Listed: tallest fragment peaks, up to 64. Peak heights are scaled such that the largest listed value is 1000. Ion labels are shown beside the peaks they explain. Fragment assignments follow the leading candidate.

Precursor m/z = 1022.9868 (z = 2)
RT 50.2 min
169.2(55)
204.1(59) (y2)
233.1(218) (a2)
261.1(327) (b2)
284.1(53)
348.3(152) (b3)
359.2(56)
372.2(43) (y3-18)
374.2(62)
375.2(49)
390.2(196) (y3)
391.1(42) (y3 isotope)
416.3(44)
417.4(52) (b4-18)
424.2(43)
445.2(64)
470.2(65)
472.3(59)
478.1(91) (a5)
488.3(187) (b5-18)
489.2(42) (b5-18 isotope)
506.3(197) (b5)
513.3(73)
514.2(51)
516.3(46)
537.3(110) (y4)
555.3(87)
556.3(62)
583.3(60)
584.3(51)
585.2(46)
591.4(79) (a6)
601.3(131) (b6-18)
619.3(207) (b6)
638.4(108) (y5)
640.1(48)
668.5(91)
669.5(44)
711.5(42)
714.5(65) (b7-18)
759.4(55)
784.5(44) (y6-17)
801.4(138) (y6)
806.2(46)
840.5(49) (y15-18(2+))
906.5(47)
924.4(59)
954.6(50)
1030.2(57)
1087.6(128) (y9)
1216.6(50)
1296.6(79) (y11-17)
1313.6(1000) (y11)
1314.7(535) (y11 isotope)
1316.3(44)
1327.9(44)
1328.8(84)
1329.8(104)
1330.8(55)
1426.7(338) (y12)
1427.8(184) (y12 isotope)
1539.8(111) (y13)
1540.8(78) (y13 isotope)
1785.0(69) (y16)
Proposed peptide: M(ox)LSSAILPEGNDYTFWGK, confident
Formula: C93H137N21O29S
Precursor error: -1.0 ppm
Share of listed intensity explained: 72%
Cleavages seen: 11 of 17
Protein: Meso-diaminopimelate D-dehydrogenase (Ccel_2533, B8I696)
Species: Ruminiclostridium cellulolyticum
Neutral mass: 2043.959 Da

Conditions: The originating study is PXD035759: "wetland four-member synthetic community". Sample conditions: organism: Ruminiclostridium cellulolyticum + Desulfovibrio vulgaris + Methanospirillum hungatei + Methanosaeta concilii; strain: H10 + Hildenborough + JF-1 + GP6; material: cells (quad-culture cell pellet); medium: modified VM medium with 10 g/L cellulose. Peptides were produced with trypsin as the protease. These are HCD spectra acquired on LTQ Orbitrap Elite. Fragment tolerance: 0.5 m/z.